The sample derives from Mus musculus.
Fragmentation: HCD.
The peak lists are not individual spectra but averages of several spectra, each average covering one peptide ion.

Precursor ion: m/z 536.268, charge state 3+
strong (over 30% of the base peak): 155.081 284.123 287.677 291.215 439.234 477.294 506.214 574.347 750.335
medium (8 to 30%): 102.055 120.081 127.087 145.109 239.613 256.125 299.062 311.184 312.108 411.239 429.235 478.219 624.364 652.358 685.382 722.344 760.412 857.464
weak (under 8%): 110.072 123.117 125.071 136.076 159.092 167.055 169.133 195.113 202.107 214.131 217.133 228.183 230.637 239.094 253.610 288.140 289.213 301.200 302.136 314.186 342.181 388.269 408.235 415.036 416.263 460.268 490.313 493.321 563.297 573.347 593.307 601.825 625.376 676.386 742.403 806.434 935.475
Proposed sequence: (itraq4)-S(ph)PPPFPGEPWK(itraq4)
Match confidence: 99%
Not ruled out: none
PTMs: an iTRAQ 4-plex tag on the N-terminus, phosphorylation on S1 and an iTRAQ 4-plex tag on K11
Molecular formula: C69[13C]6H108N15[15N]2O20P
Calculated mass: 1605.7836 Da
Intensity explained: 77%
Protein: Heat shock protein beta-8 (Hspb8, Q9JK92)
Position in protein: 87-97
Fragment annotation:
- E immonium, 102.055
- F immonium, 120.081
- PG-CO internal, 127.087
- cleaved tag, 145.109
- PG internal, 155.081
- W immonium, 159.092
- PP internal, 195.113
- y2-NH3++, 230.637
- PGE internal, 284.123
- y3++, 287.677
- y1, 291.215
- b2-H3PO4, 311.184
- b1, 312.108
- PPF internal, 342.181
- b3-H3PO4, 408.235
- y6++, 429.235
- PPPF internal, 439.234
- y2-NH3, 460.268
- y2, 477.294
- a3, 478.219
- b3, 506.214
- y3, 574.347
- PPPFPG internal, 593.307
- b5-H3PO4, 652.358
- y4-H2O, 685.382
- a5, 722.344
- y5-H2O, 742.403
- b5, 750.335
- y5, 760.412
- b7-H3PO4, 806.434
- y6, 857.464
- b8-H3PO4, 935.475